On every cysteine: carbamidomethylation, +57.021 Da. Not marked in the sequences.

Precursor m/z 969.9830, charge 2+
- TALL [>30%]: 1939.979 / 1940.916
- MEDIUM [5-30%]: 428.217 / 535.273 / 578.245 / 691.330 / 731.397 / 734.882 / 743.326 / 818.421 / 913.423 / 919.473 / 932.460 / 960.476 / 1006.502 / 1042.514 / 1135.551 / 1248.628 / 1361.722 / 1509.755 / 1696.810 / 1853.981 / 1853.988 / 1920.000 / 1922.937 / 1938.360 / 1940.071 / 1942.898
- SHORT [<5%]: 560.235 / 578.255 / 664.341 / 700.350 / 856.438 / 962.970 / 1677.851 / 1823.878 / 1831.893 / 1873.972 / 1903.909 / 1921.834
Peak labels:
535.273 → y5
731.397 → y7 +PV
818.421 → y8 +S
919.473 → y9 +T
1006.502 → y10 +S
1135.551 → y11 +E
1248.628 → y12 +I
1361.722 → y13 +I
578.245 → b5
691.330 → b6 +I
560.235 → b5-H2O
Possible identities:
1. EGDLYIIESTSPVGTTEK (0.90)
Elemental formula: C84H135N19O33
Theoretical neutral mass: 1937.9470 Da
Matched intensity: 24%
Residues whose order the peaks leave open: E1-Y5, P12-V13, G14-K18

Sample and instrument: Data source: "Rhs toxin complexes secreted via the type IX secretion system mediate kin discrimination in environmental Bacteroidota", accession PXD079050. Sample organism: Chryseobacterium nematophagum. Recorded for this sample: material: culture supernatant (secreted proteins); time: overnight culture; extract: TCA precipitation. Peptides were generated by digestion with trypsin. MS/MS acquired on timsTOF HT.